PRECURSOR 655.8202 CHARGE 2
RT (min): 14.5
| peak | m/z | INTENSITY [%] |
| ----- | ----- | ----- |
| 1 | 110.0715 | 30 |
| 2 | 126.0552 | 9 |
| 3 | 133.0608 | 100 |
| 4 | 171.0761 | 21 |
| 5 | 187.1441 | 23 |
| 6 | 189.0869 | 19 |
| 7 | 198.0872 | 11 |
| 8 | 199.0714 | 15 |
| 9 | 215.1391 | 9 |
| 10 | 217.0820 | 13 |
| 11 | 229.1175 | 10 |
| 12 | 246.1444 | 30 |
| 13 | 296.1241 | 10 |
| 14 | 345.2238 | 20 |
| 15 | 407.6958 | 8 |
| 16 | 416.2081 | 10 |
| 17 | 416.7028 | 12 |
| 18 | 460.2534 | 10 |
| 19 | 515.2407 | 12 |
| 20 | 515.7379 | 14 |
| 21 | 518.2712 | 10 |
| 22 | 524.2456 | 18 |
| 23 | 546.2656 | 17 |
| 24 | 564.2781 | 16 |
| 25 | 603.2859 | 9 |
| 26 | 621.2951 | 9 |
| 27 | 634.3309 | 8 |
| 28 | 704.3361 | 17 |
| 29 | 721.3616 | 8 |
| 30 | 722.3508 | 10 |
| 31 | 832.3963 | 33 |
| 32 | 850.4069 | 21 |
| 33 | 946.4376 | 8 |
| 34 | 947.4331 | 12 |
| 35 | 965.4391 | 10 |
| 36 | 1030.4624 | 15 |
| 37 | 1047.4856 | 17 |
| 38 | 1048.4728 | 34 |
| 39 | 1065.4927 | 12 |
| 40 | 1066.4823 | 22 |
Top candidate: ESPLHGTQNTIN (prob. 99%)
Molecular formula: C54H87N17O21
Mass error: -0.3 ppm
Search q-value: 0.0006
Protein: Avidin (AVD, P02701)
Measured neutral mass: 1309.626 Da
Termini: one end was not made by the enzyme
Residues whose order the peaks leave open: E1-S2, P3-H5, N9-T10
Assigned peaks: 110.0715 imm H; 133.0608 y1; 187.1441 int(TI-CO); 189.0869 a2; 199.0714 b2-H2O; 215.1391 int(TI); 217.0820 b2; 229.1175 y2-NH3; 246.1444 y2; 296.1241 b3-H2O; 416.7028 b8-H2O^2; 524.2456 b10-H2O^2; 546.2656 b5-H2O; 564.2781 b5; 603.2859 b6-H2O; 621.2951 b6; 634.3309 int(PLHGTQ); 704.3361 b7-H2O; 722.3508 b7; 832.3963 b8-H2O; 850.4069 b8; 946.4376 b9-H2O; 947.4331 b9-NH3; 1047.4856 b10-H2O; 1048.4728 b10-NH3; 1065.4927 b10

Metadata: Species sampled: Drosophila melanogaster. Sample conditions: material: larval hemolymph; genotype: fat body Mgat2-V5-TurboID (Golgi-targeted); treatment: wing disc ablation. The protease here was trypsin. Setup: Q Exactive, HCD.